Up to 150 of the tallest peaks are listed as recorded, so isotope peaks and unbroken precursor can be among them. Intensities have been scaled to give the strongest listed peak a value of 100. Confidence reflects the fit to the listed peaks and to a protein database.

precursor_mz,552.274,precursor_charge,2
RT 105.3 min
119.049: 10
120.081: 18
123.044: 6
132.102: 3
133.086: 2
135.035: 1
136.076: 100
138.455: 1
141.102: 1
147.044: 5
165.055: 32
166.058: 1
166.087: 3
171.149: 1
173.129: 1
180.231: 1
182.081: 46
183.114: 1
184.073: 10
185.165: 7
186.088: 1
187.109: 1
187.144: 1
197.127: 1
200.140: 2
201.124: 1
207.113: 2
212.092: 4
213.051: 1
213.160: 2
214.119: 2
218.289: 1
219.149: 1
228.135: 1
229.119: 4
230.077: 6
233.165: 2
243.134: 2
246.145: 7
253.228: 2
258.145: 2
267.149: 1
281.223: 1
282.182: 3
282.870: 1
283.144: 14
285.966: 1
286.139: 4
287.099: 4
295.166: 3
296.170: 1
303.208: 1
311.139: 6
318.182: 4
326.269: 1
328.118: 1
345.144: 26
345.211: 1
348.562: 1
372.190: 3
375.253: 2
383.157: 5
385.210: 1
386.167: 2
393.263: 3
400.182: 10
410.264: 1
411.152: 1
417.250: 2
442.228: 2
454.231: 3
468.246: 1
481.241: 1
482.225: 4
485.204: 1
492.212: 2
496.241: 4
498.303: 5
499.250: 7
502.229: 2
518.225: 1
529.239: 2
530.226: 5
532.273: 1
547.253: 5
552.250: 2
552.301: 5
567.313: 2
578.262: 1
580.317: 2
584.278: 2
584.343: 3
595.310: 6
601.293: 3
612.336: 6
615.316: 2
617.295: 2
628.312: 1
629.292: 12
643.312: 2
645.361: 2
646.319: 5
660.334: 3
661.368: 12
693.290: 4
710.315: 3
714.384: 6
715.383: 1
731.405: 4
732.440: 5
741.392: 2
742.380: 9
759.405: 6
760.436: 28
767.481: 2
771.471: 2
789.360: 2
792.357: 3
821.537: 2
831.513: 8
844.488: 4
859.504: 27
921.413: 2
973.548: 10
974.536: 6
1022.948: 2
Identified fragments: 120.08 -> F immonium; 136.08 -> Y immonium; 182.08 -> y1; 185.17 -> a2; 213.16 -> b2; 286.14 -> internal-DGL; 287.10 -> internal-NDG; 318.18 -> internal-GLF; 345.14 -> y2; 400.18 -> internal-INDG; 442.23 -> b4; 481.24 -> b5-H2O; 482.23 -> b5-NH3; 492.21 -> y3; 499.25 -> b5; 584.34 -> a6; 595.31 -> b6-NH3; 612.34 -> b6; 731.41 -> a7; 741.39 -> b7-H2O; 742.38 -> b7-NH3; 759.41 -> b7
Ranking:
- VINDGLFYY (0.99)
Mods: none
Calculated mass: 1102.5335 Da
Bonds covered: 6 of 8
Neutral mass: 1102.533 Da
Order not shown by the fragments: V1-I2, N3-D4

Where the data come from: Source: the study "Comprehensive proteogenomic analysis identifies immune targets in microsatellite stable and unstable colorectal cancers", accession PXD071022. This sample is of Homo sapiens origin. Sample details: material: primary tumor tissue (colon); clinical group: gastrointestinal stromal tumor; extract: HLA class I peptides (W6/32 immunoprecipitation). No protease digestion was performed before the peptides were measured. Instrument | Orbitrap Ascend.